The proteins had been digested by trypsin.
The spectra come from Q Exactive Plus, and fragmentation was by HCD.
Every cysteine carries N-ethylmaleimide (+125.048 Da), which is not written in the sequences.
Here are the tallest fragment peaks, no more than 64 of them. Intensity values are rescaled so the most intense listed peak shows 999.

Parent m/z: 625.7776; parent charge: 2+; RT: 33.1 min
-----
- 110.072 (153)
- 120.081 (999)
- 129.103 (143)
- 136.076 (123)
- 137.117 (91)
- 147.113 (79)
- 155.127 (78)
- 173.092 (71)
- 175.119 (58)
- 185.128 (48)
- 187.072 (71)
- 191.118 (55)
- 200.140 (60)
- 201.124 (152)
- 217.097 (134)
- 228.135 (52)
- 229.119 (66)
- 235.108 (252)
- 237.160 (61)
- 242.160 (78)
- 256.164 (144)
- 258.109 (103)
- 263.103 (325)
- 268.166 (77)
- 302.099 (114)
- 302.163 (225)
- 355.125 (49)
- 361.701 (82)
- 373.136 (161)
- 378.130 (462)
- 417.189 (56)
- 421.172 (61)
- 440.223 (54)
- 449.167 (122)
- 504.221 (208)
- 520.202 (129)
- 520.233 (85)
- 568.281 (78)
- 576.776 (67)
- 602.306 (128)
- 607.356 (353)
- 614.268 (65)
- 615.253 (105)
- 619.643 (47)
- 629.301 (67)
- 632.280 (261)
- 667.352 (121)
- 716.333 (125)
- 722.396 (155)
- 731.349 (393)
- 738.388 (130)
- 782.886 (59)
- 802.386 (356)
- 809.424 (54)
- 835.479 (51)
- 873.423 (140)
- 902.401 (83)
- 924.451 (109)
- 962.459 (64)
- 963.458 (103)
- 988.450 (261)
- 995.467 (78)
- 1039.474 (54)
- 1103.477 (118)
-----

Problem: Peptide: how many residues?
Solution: A total of 11 residues.

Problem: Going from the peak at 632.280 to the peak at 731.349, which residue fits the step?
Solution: With a residue mass of 99.068, valine (V) matches the gap of 99.069.

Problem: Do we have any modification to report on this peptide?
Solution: Reportable modification: yes; oxidation on M10 and a heavy SILAC label on K11.

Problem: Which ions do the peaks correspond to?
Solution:
- 120.081: imm F
- 137.117: y1-H2O
- 155.127: y1
- 187.072: internal DA
- 200.140: internal VQ-CO
- 228.135: internal VQ
- 235.108: a2
- 258.109: internal DAA
- 263.103: b2
- 302.099: internal DDA
- 302.163: y2
- 373.136: internal DDAA
- 378.130: b3
- 417.189: y3
- 421.172: a4
- 440.223: y4-CH4SO
- 449.167: b4
- 504.221: y4
- 520.202: b5
- 568.281: y5-CH4SO
- 614.268: y5-H2O
- 615.253: y5-NH3
- 632.280: y5
- 667.352: y6-CH4SO
- 731.349: y6
- 738.388: y7-CH4SO
- 802.386: y7
- 809.424: y8-CH4SO
- 873.423: y8
- 924.451: y9-CH4SO
- 988.450: y9
- 1039.474: y10-CH4SO
- 1103.477: y10

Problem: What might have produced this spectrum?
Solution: FDDAAVQSDM(+15.99)K(+8.01)
Posterior probability: 0.99

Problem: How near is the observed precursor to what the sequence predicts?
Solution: The m/z should be 625.7761 in theory, so the error is +2.4 ppm.